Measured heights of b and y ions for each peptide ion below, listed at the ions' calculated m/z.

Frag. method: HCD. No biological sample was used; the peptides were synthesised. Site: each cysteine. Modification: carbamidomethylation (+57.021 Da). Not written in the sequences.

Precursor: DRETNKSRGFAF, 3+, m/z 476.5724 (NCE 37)
[
1) 166.086	1.00 [y1]
2) 237.123	0.10 [y2]
3) 272.135	0.10 [b2]
4) 401.178	0.11 [b3]
5) 416.201	0.02 [b7²⁺]
6) 494.252	0.06 [b8²⁺]
7) 502.226	0.15 [b4]
8) 522.763	0.13 [b9²⁺]
9) 578.791	0.03 [y10²⁺]
10) 596.297	0.28 [b10²⁺]
11) 597.314	0.08 [y5]
12) 616.269	0.13 [b5]
13) 631.815	0.16 [b11²⁺]
14) 684.346	0.26 [y6]
15) 744.363	0.02 [b6]
16) 812.441	0.05 [y7]
]

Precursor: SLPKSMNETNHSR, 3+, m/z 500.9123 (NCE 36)
[
1) 175.119	0.30 [y1]
2) 200.109	0.13 [y3²⁺]
3) 201.123	0.21 [b2]
4) 262.151	0.29 [y2]
5) 307.654	0.07 [y5²⁺]
6) 399.210	0.31 [y3]
7) 429.197	0.10 [y7²⁺]
8) 494.717	0.13 [y8²⁺]
9) 513.253	0.54 [y4]
10) 538.233	0.28 [y9²⁺]
11) 602.280	0.64 [y10²⁺]
12) 614.300	0.56 [y5]
13) 650.807	0.41 [y11²⁺]
14) 743.343	0.29 [y6]
15) 857.386	0.55 [y7]
16) 988.427	0.30 [y8]
17) 1075.458	1.00 [y9]
18) 1203.553	0.06 [y10]
]

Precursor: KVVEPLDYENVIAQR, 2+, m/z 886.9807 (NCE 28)
[
1) 175.119	0.06 [y1]
2) 228.171	0.12 [b2]
3) 327.239	0.25 [b3]
4) 374.215	0.19 [y3]
5) 456.282	0.62 [b4]
6) 487.299	0.12 [y4]
7) 659.344	0.62 [y11²⁺]
8) 700.410	0.12 [y6]
9) 723.865	0.06 [y12²⁺]
10) 781.445	0.19 [b7]
11) 829.453	0.12 [y7]
12) 992.516	0.38 [y8]
13) 1107.543	0.19 [y9]
14) 1317.680	1.00 [y11]
15) 1446.722	0.12 [y12]
16) 1545.791	0.06 [y13]
]